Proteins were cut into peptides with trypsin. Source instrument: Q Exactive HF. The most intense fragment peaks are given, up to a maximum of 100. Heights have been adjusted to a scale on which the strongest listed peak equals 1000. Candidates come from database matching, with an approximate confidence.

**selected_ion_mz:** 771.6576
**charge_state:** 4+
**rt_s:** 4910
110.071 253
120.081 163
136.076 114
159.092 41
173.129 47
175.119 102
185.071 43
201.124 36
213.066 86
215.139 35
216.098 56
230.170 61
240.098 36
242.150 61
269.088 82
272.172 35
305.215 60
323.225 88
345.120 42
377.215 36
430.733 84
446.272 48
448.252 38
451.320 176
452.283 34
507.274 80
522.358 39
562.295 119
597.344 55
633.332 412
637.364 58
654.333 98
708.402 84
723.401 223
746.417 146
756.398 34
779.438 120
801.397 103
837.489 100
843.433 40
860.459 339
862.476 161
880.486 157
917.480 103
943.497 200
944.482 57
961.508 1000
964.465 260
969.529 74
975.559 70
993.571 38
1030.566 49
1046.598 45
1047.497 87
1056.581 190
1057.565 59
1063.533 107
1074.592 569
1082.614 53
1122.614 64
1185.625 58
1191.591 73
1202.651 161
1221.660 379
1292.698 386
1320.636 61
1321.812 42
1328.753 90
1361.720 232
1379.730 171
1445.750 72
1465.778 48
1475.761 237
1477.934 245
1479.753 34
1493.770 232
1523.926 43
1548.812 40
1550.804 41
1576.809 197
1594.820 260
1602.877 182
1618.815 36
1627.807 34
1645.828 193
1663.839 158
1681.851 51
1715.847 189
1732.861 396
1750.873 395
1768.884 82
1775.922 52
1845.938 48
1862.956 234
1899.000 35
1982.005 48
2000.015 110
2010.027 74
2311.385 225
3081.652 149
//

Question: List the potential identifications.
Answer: (+304.21)-FAAEHTIFASNTSSLQITNIANATTR (0.99)

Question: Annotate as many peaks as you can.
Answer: 175.119 = y1 +R; 377.215 = y3 +TT; 448.252 = y4 +A; 562.295 = y5 +N; 633.332 = y6 +A; 746.417 = y7 +I; 1202.651 = y11; 1862.956 = y18; 452.283 = b1 +(+304.21)-F; 723.401 = b4 +AAE; 860.459 = b5 +H; 430.733 = b5^2+; 961.508 = b6 +T; 1074.592 = b7 +I; 1221.660 = b8 +F; 1292.698 = b9 +A; 1379.730 = b10 +S; 1493.770 = b11 +N; 1594.820 = b12 +T; 1681.851 = b13 +S; 1768.884 = b14 +S; 2010.027 = b16 +LQ; 843.433 = y8-NH3; 944.482 = y9-NH3; 1057.565 = y10-NH3; 1185.625 = y11-NH3; 1845.938 = y18-NH3; 943.497 = b6-H2O; 1056.581 = b7-H2O; 1361.720 = b10-H2O; 1475.761 = b11-H2O; 1576.809 = b12-H2O; 1663.839 = b13-H2O; 1750.873 = b14-H2O; 1046.598 = a7; 1465.778 = a11; 173.129 = int. SL-CO; 201.124 = int. SL; 215.139 = int. TI; 216.098 = int. NT; 242.150 = int. LQ; 110.071 = H immonium; 120.081 = F immonium; 305.215 = intact tag

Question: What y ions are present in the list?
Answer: y1, y3, y4, y5, y6, y7, y11 and y18.

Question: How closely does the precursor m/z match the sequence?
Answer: Error +0.2 ppm vs. calculated m/z 771.6575.

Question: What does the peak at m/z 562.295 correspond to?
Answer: For m/z 562.295, the assignment is y5: the last 5 residues (NATTR), charge 1+.

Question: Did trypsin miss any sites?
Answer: None present.